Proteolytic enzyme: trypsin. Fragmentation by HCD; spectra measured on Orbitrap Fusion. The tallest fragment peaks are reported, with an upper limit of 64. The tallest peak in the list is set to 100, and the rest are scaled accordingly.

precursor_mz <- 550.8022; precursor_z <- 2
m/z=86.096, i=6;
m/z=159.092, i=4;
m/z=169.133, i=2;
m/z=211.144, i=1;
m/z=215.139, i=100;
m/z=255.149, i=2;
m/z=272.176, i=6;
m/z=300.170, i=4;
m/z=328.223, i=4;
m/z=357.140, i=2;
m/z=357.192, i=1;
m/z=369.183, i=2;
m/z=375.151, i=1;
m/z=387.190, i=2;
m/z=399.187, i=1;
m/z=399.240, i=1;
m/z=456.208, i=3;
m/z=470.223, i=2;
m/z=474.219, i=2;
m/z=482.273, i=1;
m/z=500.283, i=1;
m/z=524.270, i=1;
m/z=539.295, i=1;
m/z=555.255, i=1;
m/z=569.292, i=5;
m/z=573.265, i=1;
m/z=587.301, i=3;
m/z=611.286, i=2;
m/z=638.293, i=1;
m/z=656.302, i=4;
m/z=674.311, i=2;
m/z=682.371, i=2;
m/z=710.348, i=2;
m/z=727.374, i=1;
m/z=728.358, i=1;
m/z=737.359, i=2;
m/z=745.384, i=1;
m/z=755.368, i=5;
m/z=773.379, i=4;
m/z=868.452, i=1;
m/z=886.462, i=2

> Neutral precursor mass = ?
1099.590 Da, where the mass equals 2 times (m/z − 1.00728).

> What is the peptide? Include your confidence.
WLGSETVLPV
Conf.: confident

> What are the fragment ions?
- y2, 215.139
- imm. L/I, 86.096
- a2, 272.176
- b7-H2O, 755.368
- y3, 328.223
- b2, 300.170
- b6-H2O, 656.302
- imm. W, 159.092
- b7, 773.379
- b6, 674.311
- b8, 886.462
- a7, 745.384
- b8-H2O, 868.452
- internal LP, 211.144
- b3, 357.192
- internal GSET, 375.151
- b5-H2O, 555.255
- b5, 573.265

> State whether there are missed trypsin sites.
No, none.

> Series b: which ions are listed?
b2, b3, b5, b6, b7 and b8.